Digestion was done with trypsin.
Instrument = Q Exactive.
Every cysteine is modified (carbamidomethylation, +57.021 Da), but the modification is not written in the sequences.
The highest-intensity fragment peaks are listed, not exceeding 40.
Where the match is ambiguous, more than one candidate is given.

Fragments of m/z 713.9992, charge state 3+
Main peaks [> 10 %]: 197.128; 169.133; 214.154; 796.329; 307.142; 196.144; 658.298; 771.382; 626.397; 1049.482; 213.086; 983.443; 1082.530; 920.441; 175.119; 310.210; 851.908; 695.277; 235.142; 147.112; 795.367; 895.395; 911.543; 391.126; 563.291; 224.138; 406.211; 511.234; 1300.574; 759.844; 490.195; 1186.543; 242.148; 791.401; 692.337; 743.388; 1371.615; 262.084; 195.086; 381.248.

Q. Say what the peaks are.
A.
| m/z | ion |
|---|---|
| 147.112 | y1 +K |
| 307.142 | y2 +C |
| 406.211 | y3 +V |
| 695.277 | y5 +CE |
| 796.329 | y6 +T |
| 895.395 | y7 +V |
| 511.234 | b4 |
| 658.298 | b5 +F |
| 771.382 | b6 +L |
| 1082.530 | b9 +PDV |
| 743.388 | a6 |
| 391.126 | int(TCE) |
| 490.195 | int(VTCE) |

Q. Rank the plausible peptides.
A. IEMHFLPDVYVTCEVCK
P(correct): 0.99

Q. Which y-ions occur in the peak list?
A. y1, y2, y3, y5, y6 and y7.

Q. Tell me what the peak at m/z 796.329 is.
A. m/z 796.329 represents y6, namely the last 6 residues (TCEVCK), charge 1+.

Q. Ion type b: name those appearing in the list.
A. b4, b5, b6 and b9.